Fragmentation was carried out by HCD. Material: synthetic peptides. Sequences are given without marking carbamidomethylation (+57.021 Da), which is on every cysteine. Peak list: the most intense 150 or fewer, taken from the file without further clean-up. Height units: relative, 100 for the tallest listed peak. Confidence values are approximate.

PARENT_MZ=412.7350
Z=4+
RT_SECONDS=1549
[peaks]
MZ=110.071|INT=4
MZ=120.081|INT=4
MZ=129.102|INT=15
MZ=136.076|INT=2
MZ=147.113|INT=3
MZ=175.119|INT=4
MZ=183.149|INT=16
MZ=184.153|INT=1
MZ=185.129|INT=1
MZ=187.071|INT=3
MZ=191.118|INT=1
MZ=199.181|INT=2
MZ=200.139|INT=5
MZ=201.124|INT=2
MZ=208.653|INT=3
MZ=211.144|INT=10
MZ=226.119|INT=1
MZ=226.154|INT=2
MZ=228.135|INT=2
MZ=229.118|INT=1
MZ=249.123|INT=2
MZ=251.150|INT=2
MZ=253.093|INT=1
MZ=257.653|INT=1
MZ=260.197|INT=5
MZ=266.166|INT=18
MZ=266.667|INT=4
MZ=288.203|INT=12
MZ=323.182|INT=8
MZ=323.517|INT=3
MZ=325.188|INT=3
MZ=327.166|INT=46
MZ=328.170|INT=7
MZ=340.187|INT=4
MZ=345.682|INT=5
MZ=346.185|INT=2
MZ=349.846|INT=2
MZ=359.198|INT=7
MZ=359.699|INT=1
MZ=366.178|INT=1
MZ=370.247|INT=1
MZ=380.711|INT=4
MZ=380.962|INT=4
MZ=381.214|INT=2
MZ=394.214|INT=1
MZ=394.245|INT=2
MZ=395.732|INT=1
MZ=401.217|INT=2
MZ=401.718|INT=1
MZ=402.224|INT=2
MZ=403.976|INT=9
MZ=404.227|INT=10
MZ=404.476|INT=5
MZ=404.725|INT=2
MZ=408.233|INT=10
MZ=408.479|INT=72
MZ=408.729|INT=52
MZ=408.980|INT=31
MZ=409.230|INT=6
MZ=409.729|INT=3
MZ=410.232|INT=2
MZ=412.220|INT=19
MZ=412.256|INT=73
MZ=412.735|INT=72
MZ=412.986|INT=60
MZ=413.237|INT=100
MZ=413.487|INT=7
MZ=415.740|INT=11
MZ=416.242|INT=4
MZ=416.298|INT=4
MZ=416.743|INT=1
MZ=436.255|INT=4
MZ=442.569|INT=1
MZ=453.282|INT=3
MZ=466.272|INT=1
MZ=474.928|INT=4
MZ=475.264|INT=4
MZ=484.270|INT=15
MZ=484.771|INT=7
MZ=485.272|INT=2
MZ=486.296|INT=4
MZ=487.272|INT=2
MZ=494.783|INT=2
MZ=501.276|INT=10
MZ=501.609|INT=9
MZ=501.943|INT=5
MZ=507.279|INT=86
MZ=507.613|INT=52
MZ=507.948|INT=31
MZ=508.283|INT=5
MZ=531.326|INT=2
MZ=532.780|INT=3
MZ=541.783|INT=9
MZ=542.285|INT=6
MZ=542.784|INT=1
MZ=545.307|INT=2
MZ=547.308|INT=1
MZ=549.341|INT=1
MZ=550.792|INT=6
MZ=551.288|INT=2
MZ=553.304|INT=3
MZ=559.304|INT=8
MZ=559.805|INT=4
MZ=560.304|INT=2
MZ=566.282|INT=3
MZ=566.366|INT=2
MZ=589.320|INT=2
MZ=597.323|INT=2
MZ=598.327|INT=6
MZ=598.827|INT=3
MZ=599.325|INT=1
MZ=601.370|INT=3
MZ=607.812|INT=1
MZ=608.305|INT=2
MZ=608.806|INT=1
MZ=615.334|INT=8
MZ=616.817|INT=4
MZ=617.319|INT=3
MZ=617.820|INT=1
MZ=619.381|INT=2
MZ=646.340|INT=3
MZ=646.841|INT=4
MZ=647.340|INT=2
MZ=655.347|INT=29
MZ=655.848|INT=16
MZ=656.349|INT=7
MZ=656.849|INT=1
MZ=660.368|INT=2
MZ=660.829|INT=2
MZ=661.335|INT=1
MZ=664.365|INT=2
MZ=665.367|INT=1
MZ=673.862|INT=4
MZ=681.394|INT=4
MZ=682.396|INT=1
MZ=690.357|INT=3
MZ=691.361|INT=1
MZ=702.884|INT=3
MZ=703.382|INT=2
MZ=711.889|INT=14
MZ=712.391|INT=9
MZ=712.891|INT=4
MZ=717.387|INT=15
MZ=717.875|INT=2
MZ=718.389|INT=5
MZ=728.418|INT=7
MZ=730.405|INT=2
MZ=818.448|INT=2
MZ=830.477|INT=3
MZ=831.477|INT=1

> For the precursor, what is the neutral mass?
1646.911 Da, i.e. (m/z − 1.00728) × 4.

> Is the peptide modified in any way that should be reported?
No.

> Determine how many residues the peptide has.
Number of residues: 14.

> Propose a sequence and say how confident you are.
- KPLNIDHLGEDKLR (confident, 99%)

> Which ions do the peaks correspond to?
413.237 [precursor 4+ 2nd isotope], 507.279 [y13 3+], 412.735 [precursor 4+], 408.479 [precursor-NH3 4+], 412.986 [precursor 4+ isotope], 408.729 [precursor-NH3 4+ isotope], 507.613 [y13 3+ isotope], 408.980 [precursor-NH3 4+ 2nd isotope], 507.948 [y13 3+ 2nd isotope], 655.347 [y11 2+], 266.166 [y4 2+], 655.848 [y11 2+ isotope], 183.149 [internal PL-CO], 717.387 [y6], 484.270 [y8 2+], 711.889 [y12 2+], 288.203 [y2], 415.740 [y7 2+], 408.233 [precursor-H2O 4+], 211.144 [internal PL], 712.391 [y12 2+ isotope], 541.783 [y9 2+], 323.182 [y8 3+], 559.304 [b10 2+], 359.198 [y6 2+], 656.349 [y11 2+ 2nd isotope], 413.487 [precursor 4+ 3rd isotope], 484.771 [y8 2+ isotope], 542.285 [y9 2+ isotope], 409.230 [precursor-NH3 4+ 3rd isotope], 550.792 [b10-NH3 2+], 598.327 [y10 2+], 200.139 [y3-NH3 2+], 718.389 [y6 isotope], 508.283 [y13 3+ 3rd isotope], 436.255 [b4-NH3], 616.817 [b11 2+], 681.394 [b6], 110.071 [immonium H], 266.667 [y4 2+ isotope], 474.928 [y12 3+], 416.298 [y3], 475.264 [y12 3+ isotope], 559.805 [b10 2+ isotope], 416.242 [y7 2+ isotope], 380.711 [y13 4+], 380.962 [y13 4+ isotope], 712.891 [y12 2+ 2nd isotope], 646.841 [y11-H2O 2+ isotope], 175.119 [y1], 208.653 [y3 2+], 323.517 [y8 3+ isotope], 598.827 [y10 2+ isotope], 187.071 [internal GE], 646.340 [y11-H2O 2+], 690.357 [internal PLNIDH], 830.477 [y7], 453.282 [b4], 325.188 [internal PLN], 702.884 [y12-H2O 2+], 617.319 [b11 2+ isotope], 532.780 [y9-H2O 2+], 531.326 [y4], 608.305 [b11-NH3 2+], 401.217 [b7-NH3 2+], 703.382 [y12-H2O 2+ isotope], 647.340 [y11-H2O 2+ 2nd isotope], 228.135 [internal LN], 381.214 [y13 4+ 2nd isotope], 664.365 [b6-NH3], 494.783 [b9 2+], 485.272 [y8 2+ 2nd isotope], 201.124 [internal ID-CO], 226.154 [b2], 660.368 [y5], 560.304 [b10 2+ 2nd isotope], 566.366 [b5], 251.150 [internal HL], 589.320 [y10-H2O 2+], 818.448 [b7], 691.361 [internal PLNIDH isotope], 549.341 [b5-NH3], 599.325 [y10 2+ 2nd isotope], 656.849 [y11 2+ 3rd isotope], 366.178 [internal IDH], 257.653 [y4-NH3 2+], 359.699 [y6 2+ isotope], 608.806 [b11-NH3 2+ isotope], 184.153 [internal PL-CO isotope], 253.093 [internal DH], 831.477 [y7 isotope], 401.718 [b7-NH3 2+ isotope], 229.118 [internal ID], 416.743 [y7 2+ 2nd isotope], 682.396 [b6 isotope], 466.272 [b8 2+], 617.820 [b11 2+ 2nd isotope], 542.784 [y9 2+ 2nd isotope], 607.812 [b11-H2O 2+], 665.367 [b6-NH3 isotope]